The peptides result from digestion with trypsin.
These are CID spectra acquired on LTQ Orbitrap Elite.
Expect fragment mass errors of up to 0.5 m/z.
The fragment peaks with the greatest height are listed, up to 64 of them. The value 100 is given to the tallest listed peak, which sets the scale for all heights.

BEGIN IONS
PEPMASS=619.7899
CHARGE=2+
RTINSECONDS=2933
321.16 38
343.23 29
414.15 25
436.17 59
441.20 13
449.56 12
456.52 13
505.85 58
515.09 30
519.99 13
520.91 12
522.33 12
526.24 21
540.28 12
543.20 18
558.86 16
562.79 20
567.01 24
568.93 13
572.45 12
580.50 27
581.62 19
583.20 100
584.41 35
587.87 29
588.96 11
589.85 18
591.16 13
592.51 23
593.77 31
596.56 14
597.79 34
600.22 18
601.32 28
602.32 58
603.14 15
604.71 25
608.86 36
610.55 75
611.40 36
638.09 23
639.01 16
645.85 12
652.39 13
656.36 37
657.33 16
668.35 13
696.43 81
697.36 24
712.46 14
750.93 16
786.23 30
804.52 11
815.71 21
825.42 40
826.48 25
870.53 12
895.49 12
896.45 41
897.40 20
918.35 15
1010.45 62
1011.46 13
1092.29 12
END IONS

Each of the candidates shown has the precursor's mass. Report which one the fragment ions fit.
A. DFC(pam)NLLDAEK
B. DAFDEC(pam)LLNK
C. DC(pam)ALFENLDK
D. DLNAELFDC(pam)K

D. Matches among the b and y ions: 1 for A, 2 for B, 1 for C and 14 for D.

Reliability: 90%
Assignments:
| m/z | ion |
|---|---|
| 321.16 | y2 |
| 343.23 | b3 |
| 414.15 | b4 |
| 436.17 | y3 |
| 505.85 | y8 2+ |
| 526.24 | b5-NH3 |
| 543.20 | b5 |
| 583.20 | y4 |
| 610.55 | p-H2O 2+ |
| 656.36 | b6 |
| 657.33 | b6 isotope |
| 696.43 | y5 |
| 697.36 | y5 isotope |
| 825.42 | y6 |
| 826.48 | y6 isotope |
| 896.45 | y7 |
| 897.40 | y7 isotope |
| 918.35 | b8 |
| 1010.45 | y8 |
| 1011.46 | y8 isotope |